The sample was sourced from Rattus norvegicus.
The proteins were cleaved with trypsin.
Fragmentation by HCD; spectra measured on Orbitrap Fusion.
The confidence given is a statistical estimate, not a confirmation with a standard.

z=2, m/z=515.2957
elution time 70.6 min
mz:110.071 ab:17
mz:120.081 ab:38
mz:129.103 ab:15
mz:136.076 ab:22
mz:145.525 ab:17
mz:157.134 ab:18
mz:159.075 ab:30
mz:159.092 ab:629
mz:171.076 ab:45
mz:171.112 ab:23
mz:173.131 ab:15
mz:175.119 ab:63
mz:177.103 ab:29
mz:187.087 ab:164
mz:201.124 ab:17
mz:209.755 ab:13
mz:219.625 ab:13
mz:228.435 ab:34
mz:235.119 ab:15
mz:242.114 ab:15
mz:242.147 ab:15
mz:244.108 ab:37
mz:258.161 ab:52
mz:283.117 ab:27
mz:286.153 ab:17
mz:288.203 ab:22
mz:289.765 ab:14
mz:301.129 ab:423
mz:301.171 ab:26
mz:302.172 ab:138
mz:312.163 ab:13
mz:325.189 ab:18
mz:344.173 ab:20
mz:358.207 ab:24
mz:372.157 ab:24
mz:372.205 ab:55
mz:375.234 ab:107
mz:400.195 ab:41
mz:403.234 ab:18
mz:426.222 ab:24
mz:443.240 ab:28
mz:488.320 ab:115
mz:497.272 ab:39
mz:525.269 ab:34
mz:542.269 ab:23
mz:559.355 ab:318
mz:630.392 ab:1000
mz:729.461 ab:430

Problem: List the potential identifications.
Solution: GGWVAALSLR - firm, 99%

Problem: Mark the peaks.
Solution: 630.392: y_6+; 159.092: imm(W); 729.461: y_7+; 301.129: b_3+; 559.355: y_5+; 488.320: y_4+; 375.234: y_3+; 175.119: y_1+; 372.205: a_4+; 258.161: internal WV-CO; 400.195: b_4+; 244.108: internal GW; 283.117: b_3-H2O+; 358.207: y_3-NH3+; 171.112: internal VA; 542.269: b_6+; 288.203: y_2+; 286.153: internal WV; 201.124: internal LS

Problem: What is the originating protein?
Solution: Bcl-2 homologous antagonist/killer (Bak1, A6JJK6), residues 173 to 182.

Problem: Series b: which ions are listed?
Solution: b3, b4 and b6.